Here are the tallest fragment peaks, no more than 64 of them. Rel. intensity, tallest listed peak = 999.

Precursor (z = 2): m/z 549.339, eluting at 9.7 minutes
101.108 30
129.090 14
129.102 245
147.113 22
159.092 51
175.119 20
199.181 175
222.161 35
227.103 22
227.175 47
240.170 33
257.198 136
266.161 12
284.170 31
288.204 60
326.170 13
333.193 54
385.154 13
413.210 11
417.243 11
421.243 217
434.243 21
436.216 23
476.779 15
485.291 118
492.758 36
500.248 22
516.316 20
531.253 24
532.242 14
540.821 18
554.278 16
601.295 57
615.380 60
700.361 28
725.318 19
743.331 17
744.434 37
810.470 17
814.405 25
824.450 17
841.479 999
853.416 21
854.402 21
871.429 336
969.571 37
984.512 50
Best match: KKPEVVEIR [near certain, 99%]
PTMs: none | Monoisotopic mass: 1096.6604 Da | Cleavages seen: 8 of 8 | Protein: Large ribosomal subunit protein uL3 (rpl3, Q6LX10) | Location: 154-162 | Neutral mass: 1096.663 Da
Peak labels: 101.108 (a1) | 175.119 (y1) | 227.103 (internal-PE) | 240.170 (b2-NH3) | 257.198 (b2) | 288.204 (y2) | 326.170 (internal-PEV) | 417.243 (y3) | 421.243 (y7 2+) | 476.779 (y8-NH3 2+) | 485.291 (y8 2+) | 516.316 (y4) | 540.821 (precursor-NH3 2+) | 615.380 (y5) | 744.434 (y6) | 810.470 (b7) | 824.450 (y7-NH3) | 841.479 (y7) | 969.571 (y8)
Another precursor seems to contribute: IIGNVTSEHK (2+), giving 147.113 (y1) | 227.175 (b2) | 284.170 (y2) | 500.248 (y4) | 601.295 (y5) | 700.361 (y6) | 814.405 (y7) | 871.429 (y8) | 984.512 (y9)

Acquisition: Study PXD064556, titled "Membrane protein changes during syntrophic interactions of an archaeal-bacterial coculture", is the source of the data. Species listed for the study: Nitratidesulfovibrio vulgaris str. Hildenborough and Methanococcus maripaludis S2. Conditions of this sample: treatment: monoculture; material: whole cells; medium: CCMA medium, anaerobic, 37 °C; time: stationary phase. The proteins had been digested by trypsin. Which instrument and fragmentation? Orbitrap Exploris 480 and HCD.